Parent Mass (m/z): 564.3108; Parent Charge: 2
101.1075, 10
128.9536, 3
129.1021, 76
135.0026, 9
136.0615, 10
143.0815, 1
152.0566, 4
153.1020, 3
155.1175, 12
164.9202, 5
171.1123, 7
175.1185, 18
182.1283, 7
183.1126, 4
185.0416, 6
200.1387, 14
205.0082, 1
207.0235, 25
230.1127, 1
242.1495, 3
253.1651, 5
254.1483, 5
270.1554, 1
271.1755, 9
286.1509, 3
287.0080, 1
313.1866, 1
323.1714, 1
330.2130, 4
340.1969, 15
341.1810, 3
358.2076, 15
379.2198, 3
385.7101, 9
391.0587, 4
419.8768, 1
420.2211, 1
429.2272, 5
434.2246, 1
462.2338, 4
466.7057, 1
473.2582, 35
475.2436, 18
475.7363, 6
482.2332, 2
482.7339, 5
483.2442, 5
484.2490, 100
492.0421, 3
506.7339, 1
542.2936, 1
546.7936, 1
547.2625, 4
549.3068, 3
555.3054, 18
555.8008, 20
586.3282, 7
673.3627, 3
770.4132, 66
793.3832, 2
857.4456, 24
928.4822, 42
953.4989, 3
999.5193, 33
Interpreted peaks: 175.1185 [y1 +R], 586.3282 [y5], 673.3627 [y6 +S], 770.4132 [y7 +P], 385.7101 [y7²⁺], 857.4456 [y8 +S], 429.2272 [y8²⁺], 928.4822 [y9 +A], 999.5193 [y10 +A], 200.1387 [b2 +KA], 271.1755 [b3 +A], 358.2076 [b4 +S], 542.2936 [b6 +PS], 953.4989 [b10], 420.2211 [y8-H2O²⁺], 182.1283 [b2-H2O], 183.1126 [b2-NH3], 253.1651 [b3-H2O], 254.1483 [b3-NH3], 340.1969 [b4-H2O], 341.1810 [b4-NH3], 101.1075 [a1], 330.2130 [a4], 555.3054 [p-H2O²⁺], 555.8008 [p-NH3²⁺], 143.0815 [AA internal], 230.1127 [AAS internal]
Rank 1: KAASPSPQSVR
Match probability: 0.99
Also possible: none close
Elemental formula: C47H82N16O16 | Precursor error: -2.1 ppm | Explained intensity: 48% | Protein match: Serine/arginine repetitive matrix protein 1 (SRRM1, Q8IYB3) | Protein's organism: Homo sapiens | Precursor neutral mass: 1126.607 Da | Order taken from the database: P7-V10

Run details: organism=Homo sapiens. Sample conditions: strain: K562; material: nuclei; treatment: UV crosslinking; dose: 0.4 J/cm2 UVC; extract: serial poly(A) RNA interactome capture; method: nanoLC-MS/MS Q Exactive Plus, data-dependent; fraction: strong anion exchange pH 11. Proteolysis was carried out with trypsin. Ions fragmented via HCD.